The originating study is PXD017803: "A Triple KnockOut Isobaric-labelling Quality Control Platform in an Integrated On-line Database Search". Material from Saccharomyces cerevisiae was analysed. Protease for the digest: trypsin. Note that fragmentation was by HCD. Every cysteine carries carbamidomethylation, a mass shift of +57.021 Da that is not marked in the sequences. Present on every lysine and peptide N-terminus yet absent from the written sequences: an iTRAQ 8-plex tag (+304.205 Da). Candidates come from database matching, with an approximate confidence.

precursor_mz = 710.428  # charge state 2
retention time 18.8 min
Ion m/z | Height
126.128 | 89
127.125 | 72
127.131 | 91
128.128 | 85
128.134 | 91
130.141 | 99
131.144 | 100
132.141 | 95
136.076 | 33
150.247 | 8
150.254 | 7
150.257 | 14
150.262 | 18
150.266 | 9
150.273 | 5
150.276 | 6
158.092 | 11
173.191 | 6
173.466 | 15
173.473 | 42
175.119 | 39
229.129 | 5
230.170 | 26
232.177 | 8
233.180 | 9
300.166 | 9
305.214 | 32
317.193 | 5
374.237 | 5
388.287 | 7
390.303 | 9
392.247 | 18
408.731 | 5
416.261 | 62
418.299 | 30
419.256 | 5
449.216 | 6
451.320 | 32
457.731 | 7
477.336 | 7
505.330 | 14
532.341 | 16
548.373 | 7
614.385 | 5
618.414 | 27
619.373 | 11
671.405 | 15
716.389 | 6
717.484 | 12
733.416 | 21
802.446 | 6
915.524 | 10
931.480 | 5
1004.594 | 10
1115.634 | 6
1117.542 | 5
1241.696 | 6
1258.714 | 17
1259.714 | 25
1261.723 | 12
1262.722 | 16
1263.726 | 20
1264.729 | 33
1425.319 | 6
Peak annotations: 158.092 y1-NH3, 175.119 y1, 229.129 y2-NH3, 300.166 y3-NH3, 305.214 tag ion, 317.193 y3, 392.247 b1, 416.261 y4, 477.336 a2, 505.330 b2, 618.414 b3, 717.484 b4, 802.446 y8, 915.524 y9, 1004.594 b7
Peptide: SILVATDVAAR [0.99]
Elemental formula: C55[13C]7H110N17[15N]O19 | Explained intensity: 17% | Bonds covered: 7 of 10 | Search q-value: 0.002 | Protein's organism: Saccharomyces cerevisiae | Neutral mass: 1418.841 Da | Order not shown by the fragments: A5-D7